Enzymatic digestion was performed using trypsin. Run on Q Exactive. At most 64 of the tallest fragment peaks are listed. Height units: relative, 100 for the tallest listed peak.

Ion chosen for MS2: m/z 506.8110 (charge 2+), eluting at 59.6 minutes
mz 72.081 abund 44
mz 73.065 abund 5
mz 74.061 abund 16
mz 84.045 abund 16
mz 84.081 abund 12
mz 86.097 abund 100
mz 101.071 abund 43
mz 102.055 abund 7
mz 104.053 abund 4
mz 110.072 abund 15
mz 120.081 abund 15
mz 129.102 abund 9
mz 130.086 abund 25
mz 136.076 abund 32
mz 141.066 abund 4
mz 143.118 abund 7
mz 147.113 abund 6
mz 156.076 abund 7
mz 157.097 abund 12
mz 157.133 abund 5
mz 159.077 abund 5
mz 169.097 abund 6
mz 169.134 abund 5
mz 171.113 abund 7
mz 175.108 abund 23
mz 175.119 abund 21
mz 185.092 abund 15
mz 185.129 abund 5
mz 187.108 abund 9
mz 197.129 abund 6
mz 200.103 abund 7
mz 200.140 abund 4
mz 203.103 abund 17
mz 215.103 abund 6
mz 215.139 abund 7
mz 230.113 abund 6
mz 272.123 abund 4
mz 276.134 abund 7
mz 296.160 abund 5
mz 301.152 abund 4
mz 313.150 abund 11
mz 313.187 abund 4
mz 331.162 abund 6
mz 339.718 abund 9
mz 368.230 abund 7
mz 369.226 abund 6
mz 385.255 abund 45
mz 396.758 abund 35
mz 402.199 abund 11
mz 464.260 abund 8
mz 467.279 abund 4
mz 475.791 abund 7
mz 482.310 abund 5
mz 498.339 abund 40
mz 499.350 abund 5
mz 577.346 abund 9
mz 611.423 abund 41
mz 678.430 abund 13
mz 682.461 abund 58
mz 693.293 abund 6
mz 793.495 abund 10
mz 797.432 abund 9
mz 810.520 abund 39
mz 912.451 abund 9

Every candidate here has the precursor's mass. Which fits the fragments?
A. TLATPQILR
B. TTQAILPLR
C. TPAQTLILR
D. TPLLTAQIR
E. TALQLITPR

It is B, TTQAILPLR. The counts of b and y ions that match are 2 for A, 9 for B, 1 for C, 1 for D and 1 for E.

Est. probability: 0.99
Ion assignments:
  74.061 a(1)
  84.045 imm Q-NH3
  86.097 imm L/I
  101.071 imm Q
  157.133 internal AI-CO
  175.108 a(2)
  175.119 y(1)
  185.092 b(2)-H2O
  185.129 internal AI
  200.103 internal QA
  203.103 b(2)
  230.113 internal TQ
  301.152 internal TQA
  313.150 b(3)-H2O
  313.187 internal QAI
  331.162 b(3)
  368.230 y(3)-NH3
  385.255 y(3)
  402.199 b(4)
  498.339 y(4)
  611.423 y(5)
  682.461 y(6)
  793.495 y(7)-NH3
  810.520 y(7)